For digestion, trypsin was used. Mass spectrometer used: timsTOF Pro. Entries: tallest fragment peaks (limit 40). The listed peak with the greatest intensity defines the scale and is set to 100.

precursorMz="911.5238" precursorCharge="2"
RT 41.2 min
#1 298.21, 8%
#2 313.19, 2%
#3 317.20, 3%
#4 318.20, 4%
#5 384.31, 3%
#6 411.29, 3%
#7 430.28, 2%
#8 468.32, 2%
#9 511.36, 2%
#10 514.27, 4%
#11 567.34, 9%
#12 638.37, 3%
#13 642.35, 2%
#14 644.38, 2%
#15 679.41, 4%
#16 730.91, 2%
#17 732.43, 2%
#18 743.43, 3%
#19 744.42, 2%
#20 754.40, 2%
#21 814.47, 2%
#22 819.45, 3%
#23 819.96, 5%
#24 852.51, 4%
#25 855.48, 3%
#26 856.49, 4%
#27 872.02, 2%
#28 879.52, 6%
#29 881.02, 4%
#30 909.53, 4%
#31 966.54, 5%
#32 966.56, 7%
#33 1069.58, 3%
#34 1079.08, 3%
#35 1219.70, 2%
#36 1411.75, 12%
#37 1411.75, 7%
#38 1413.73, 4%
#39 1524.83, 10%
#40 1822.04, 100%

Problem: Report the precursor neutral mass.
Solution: Neutral mass: 1821.033 Da; formula: (m/z − 1.00728) × 2.

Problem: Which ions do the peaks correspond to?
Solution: 317.20: y3, 430.28: y4, 567.34: y5, 638.37: y6, 852.51: y8, 909.53: y9, 966.56: y10, 642.35: y13(2+), 1411.75: y15, 1524.83: y16, 819.45: y17(2+), 298.21: b3, 411.29: b4, 468.32: b5, 856.49: b9, 754.40: y16-NH3(2+), 679.41: b8-CH4SO, 744.42: b16-H2O(2+), 879.52: p-CH4SO(2+), 1822.04: p, 819.96: y17(2+) M+1

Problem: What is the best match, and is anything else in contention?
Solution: IALIGAGM(+15.99)IGGTLAHIAAR, probability 0.99